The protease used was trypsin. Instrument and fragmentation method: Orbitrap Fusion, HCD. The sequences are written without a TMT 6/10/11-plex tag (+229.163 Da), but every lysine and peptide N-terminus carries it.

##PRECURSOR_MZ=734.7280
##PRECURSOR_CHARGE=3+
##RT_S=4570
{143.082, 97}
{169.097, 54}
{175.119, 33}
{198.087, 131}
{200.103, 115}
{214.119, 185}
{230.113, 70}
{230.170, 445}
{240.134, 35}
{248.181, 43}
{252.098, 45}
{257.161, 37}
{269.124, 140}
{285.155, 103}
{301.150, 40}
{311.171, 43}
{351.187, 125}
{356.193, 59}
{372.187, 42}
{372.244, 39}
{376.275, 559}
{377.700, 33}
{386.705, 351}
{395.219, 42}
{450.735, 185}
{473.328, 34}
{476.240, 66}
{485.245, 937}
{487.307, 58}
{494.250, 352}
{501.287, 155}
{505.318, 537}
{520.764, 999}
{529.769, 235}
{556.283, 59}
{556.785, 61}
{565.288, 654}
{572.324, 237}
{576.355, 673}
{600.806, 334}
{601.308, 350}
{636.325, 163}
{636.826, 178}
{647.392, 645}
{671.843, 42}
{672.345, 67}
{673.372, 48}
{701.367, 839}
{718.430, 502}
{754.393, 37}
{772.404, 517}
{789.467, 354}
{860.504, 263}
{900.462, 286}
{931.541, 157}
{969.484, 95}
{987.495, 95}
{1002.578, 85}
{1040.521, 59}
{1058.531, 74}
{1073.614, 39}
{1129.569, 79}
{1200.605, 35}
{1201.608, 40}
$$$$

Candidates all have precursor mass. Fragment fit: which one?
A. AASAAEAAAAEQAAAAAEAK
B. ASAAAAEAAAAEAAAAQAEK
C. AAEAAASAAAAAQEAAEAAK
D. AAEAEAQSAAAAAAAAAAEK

D. Matches (b and y ions) = 9 for A, 4 for B, 8 for C and 20 for D.

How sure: 99%
Fragment matches: {"143.082": "int. AA", "200.103": "int. AQ", "214.119": "int. AAA", "230.113": "int. SAA", "230.170": "whole tag", "285.155": "int. AAAA", "301.150": "int. SAAA", "372.244": "b2", "376.275": "y1", "487.307": "y2-H2O", "501.287": "b3", "505.318": "y2", "572.324": "b4", "576.355": "y3", "647.392": "y4", "673.372": "a5", "701.367": "b5", "718.430": "y5", "754.393": "b6-H2O", "772.404": "b6", "789.467": "y6", "860.504": "y7", "900.462": "b7", "931.541": "y8", "969.484": "b8-H2O", "987.495": "b8", "1002.578": "y9", "1040.521": "b9-H2O", "1058.531": "b9", "1073.614": "y10", "1129.569": "b10", "1200.605": "b11", "1201.608": "b11 iso1"}